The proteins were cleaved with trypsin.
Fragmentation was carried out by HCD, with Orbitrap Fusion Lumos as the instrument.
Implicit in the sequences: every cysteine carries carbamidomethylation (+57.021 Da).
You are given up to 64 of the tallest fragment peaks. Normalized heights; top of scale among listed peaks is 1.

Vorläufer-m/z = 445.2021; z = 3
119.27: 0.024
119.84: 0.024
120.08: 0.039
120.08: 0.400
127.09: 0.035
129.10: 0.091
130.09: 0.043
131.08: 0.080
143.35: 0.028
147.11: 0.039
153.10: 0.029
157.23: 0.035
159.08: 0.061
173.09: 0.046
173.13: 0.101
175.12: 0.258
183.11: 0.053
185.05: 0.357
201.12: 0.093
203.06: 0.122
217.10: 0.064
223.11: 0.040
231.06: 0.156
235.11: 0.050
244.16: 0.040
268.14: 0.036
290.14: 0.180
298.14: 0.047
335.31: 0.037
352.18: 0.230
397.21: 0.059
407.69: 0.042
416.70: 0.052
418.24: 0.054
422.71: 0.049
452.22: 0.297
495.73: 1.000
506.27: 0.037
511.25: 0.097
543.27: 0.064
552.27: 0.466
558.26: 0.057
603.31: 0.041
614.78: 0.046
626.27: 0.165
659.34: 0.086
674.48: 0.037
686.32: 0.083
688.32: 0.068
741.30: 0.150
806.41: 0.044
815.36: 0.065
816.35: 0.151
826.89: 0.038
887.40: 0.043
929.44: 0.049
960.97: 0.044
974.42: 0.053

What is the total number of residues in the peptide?
The peptide is 11 residues long.

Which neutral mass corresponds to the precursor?
Mass (neutral) 1332.584 Da, computed as (m/z − 1.00728) × 3.

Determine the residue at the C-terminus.
Arginine, written R.

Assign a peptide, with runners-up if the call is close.
DDLSAEQREDR (confidence 99%)

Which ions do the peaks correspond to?
495.73 → y8++
552.27 → y9++
452.22 → y7++
175.12 → y1
352.18 → y5++
290.14 → y2
231.06 → b2
741.30 → b7-H2O
203.06 → a2
173.13 → int LS-CO
201.12 → int LS
686.32 → y5-NH3
131.08 → int SA-CO
815.36 → y6-NH3
543.27 → y9-H2O++
159.08 → int SA
558.26 → y4-NH3
183.11 → int LS-H2O
416.70 → y6++
407.69 → y6-H2O++